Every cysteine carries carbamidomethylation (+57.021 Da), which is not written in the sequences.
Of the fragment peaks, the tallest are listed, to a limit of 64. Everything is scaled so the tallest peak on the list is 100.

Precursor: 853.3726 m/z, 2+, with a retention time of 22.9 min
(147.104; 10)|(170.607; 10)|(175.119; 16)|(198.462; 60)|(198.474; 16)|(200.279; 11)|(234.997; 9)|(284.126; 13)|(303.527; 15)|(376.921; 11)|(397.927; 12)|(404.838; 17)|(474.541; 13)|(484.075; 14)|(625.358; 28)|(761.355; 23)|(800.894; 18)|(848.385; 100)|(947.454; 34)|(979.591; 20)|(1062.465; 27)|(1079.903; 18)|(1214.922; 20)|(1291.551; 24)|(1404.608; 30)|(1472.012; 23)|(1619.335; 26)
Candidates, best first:
  DSVGGGGNDVSNETNQR: 90%
Theoretical neutral mass: 1704.7299 Da; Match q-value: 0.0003; Protein: MYND-type domain-containing protein (A0A5K4F238); Protein's organism: Schistosoma mansoni
Fragment matches: 175.119 -> y1, 284.126 -> b3-H2O, 761.355 -> y6, 848.385 -> y7, 947.454 -> y8, 1404.608 -> y14

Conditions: organism=Schistosoma mansoni. The sample: material: esophageal fragment; time: adult, 45 days after mouse infection. The peptides come from proteins digested with trypsin.